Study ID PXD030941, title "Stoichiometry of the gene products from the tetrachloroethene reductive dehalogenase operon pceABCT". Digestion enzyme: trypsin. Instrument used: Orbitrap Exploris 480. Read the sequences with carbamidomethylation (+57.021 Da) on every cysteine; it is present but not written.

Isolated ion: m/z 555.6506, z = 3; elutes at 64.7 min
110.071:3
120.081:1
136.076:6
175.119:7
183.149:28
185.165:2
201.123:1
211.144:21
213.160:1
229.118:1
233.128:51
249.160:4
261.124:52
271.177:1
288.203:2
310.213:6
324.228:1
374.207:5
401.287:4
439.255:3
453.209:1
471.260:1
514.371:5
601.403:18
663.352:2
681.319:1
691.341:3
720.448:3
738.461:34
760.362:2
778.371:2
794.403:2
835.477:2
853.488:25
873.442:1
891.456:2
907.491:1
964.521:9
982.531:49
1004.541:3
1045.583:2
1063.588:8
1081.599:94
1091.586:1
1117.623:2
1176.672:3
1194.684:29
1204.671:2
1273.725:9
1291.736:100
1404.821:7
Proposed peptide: PYIPIVEDHSIIIR
Est. probability: 99%
Close rivals: none
Precursor error: +0.1 ppm | Neutral mass: 1663.930 Da
Annotation: y1 175.119; y2 288.203; y3 401.287; y4 514.371; y5 601.403; y6 738.461; y7 853.488; y8 982.531; y9 1081.599; y10 1194.684; y11 1291.736; y12 1404.821; b2 261.124; b3 374.207; b4 471.260; y2-NH3 271.177; y6-H2O 720.448; y7-H2O 835.477; y8-H2O 964.521; y9-H2O 1063.588; y10-H2O 1176.672; y11-H2O 1273.725; a2 233.128; int(IP-CO) 183.149; int(IV-CO) 185.165; int(SI) 201.123; int(IP) 211.144; int(IV) 213.160; int(VE) 229.118; int(PIV) 310.213; int(IPI) 324.228; int(PIVE) 439.255; int(DHSI) 453.209; int(PIVEDH) 691.341; immonium H 110.071; immonium Y 136.076